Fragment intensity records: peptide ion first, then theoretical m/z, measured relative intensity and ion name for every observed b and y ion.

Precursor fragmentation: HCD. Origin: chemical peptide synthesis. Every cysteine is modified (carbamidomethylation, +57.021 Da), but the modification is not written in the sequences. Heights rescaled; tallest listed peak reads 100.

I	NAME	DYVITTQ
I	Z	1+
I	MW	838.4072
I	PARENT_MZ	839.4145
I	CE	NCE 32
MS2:
147.076		27 <y1>
248.124		25 <y2>
279.098		100 <b2>
349.172		8 <y3>
378.166		72 <b3>
462.256		4 <y4>
491.250		7 <b4>
592.298		3 <b5>
//

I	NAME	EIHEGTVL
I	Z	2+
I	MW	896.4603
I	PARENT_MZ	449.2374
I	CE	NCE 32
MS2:
132.102		19 <y1>
243.134		40 <b2>
380.193		100 <b3>
509.235		38 <b4>
566.257		21 <b5>
655.341		56 <y6>
667.305		29 <b6>
766.373		41 <b7>
//

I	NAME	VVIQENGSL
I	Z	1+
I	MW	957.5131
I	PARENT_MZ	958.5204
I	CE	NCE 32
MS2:
132.102		3 <y1>
199.144		100 <b2>
219.134		10 <y2>
276.155		6 <y3>
312.228		35 <b3>
390.198		11 <y4>
440.287		26 <b4>
519.241		17 <y5>
569.329		32 <b5>
647.299		18 <y6>
683.372		9 <b6>
740.394		12 <b7>
760.384		9 <y7>
827.426		4 <b8>
//

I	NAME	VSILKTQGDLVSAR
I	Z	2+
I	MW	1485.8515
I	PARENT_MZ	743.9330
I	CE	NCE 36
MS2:
175.119		12 <y1>
187.108		14 <b2>
246.156		3 <y2>
300.192		13 <b3>
333.188		7 <y3>
413.276		3 <b4>
432.257		5 <y4>
537.799		17 <y10 2+>
545.341		35 <y5>
594.341		5 <y11 2+>
642.419		4 <b6>
660.367		4 <y6>
694.399		2 <y13 2+>
717.389		25 <y7>
845.448		32 <y8>
946.495		100 <y9>
1074.590		49 <y10>
1187.674		21 <y11>
1300.758		3 <y12>
//

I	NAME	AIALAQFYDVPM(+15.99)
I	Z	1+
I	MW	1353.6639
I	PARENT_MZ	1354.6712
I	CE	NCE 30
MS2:
185.128		32 <b2>
256.166		77 <b3>
263.106		100 <y2>
369.250		37 <b4>
440.287		51 <b5>
568.345		27 <b6>
715.414		51 <b7>
878.477		12 <b8>
993.504		20 <b9>
//

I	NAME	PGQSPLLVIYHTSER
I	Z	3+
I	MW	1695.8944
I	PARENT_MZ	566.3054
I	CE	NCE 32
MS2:
155.081		19 <b2>
175.119		15 <y1>
283.140		33 <b3>
315.154		22 <y5 2+>
370.172		21 <b4>
391.194		13 <y3>
396.685		15 <y6 2+>
453.227		16 <y7 2+>
467.225		5 <b5>
492.241		43 <y4>
502.762		13 <y8 2+>
559.304		15 <y9 2+>
580.309		27 <b6>
615.846		6 <y10 2+>
629.300		66 <y5>
664.372		50 <y11 2+>
693.393		38 <b7>
707.888		22 <y12 2+>
771.917		4 <y13 2+>
792.363		100 <y6>
800.428		16 <y14 2+>
905.448		90 <y7>
1004.516		67 <y8>
1068.609		2 <b10>
1117.600		29 <y9>
1230.684		8 <y10>
1327.737		13 <y11>
1414.769		6 <y12>
//

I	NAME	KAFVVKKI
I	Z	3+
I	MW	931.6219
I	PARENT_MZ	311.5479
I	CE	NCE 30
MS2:
132.102		11 <y1>
200.139		11 <b2>
260.197		100 <y2>
347.208		25 <b3>
367.252		22 <y6 2+>
388.292		75 <y3>
402.771		14 <y7 2+>
446.276		17 <b4>
487.360		36 <y4>
586.429		31 <y5>
//

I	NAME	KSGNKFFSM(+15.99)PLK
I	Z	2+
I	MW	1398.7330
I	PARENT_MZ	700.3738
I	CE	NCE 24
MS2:
147.113		12 <y1>
216.134		5 <b2>
260.197		2 <y2>
357.250		54 <y3>
387.199		5 <b4>
504.285		5 <y4>
515.294		21 <b5>
522.253		4 <b9 2+>
570.779		7 <b10 2+>
591.317		11 <y5>
592.810		15 <y10 2+>
627.321		51 <b11 2+>
636.326		100 <y11 2+>
662.362		6 <b6>
738.385		15 <y6>
809.430		8 <b7>
885.454		23 <y7>
896.462		6 <b8>
1013.549		8 <y8>
1043.498		19 <b9>
1184.613		6 <y10>
1253.635		4 <b11>
1271.645		9 <y11>
//

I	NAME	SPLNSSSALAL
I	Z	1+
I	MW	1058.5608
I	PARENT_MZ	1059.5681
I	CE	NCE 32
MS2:
185.092		27 <b2>
203.139		4 <y2>
298.176		38 <b3>
412.219		100 <b4>
499.251		60 <b5>
586.283		20 <b6>
673.315		15 <b7>
744.352		41 <b8>
857.436		22 <b9>
928.473		9 <b10>
972.536		4 <y10>
//

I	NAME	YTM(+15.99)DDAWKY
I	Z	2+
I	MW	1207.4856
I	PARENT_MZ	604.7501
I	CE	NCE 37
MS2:
182.081		33 <y1>
265.118		20 <b2>
310.176		100 <y2>
412.154		5 <b3>
496.255		26 <y3>
527.181		5 <b4>
567.293		16 <y4>
642.208		8 <b5>
682.320		14 <y5>
713.245		5 <b6>
797.346		18 <y6>
944.382		10 <y7>
1045.430		8 <y8>
//

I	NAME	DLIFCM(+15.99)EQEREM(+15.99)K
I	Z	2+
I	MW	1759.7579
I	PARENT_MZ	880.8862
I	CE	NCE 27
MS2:
229.118		83 <b2>
294.148		33 <y2>
342.202		83 <b3>
579.292		33 <y4>
636.755		17 <y9 2+>
710.289		100 <y10 2+>
766.831		67 <y11 2+>
823.373		33 <y12 2+>
836.393		33 <y6>
1112.471		33 <y8>
1272.502		50 <y9>
1419.570		33 <y10>
//

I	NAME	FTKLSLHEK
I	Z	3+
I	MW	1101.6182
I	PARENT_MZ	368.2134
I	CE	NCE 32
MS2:
147.113		15 <y1>
207.111		13 <y3 2+>
249.123		6 <b2>
263.653		2 <y4 2+>
276.155		22 <y2>
307.169		3 <y5 2+>
363.711		8 <y6 2+>
413.214		69 <y3>
427.758		17 <y7 2+>
478.282		7 <y8 2+>
490.302		4 <b4>
526.298		19 <y4>
577.334		5 <b5>
613.330		71 <y5>
726.414		100 <y6>
854.509		4 <y7>
//

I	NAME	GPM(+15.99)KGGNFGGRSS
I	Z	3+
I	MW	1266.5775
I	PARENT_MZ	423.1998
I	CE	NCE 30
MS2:
155.081		7 <b2>
232.117		1 <y5 2+>
302.117		3 <b3>
305.651		7 <y6 2+>
349.183		2 <y3>
362.672		6 <y7 2+>
391.183		2 <y8 2+>
403.187		2 <b8 2+>
406.204		21 <y4>
430.212		3 <b4>
463.226		100 <y5>
483.741		7 <y10 2+>
487.233		4 <b5>
544.255		12 <b6>
557.259		13 <y11 2+>
610.294		27 <y6>
658.298		9 <b7>
781.359		2 <y8>
838.380		11 <y9>
//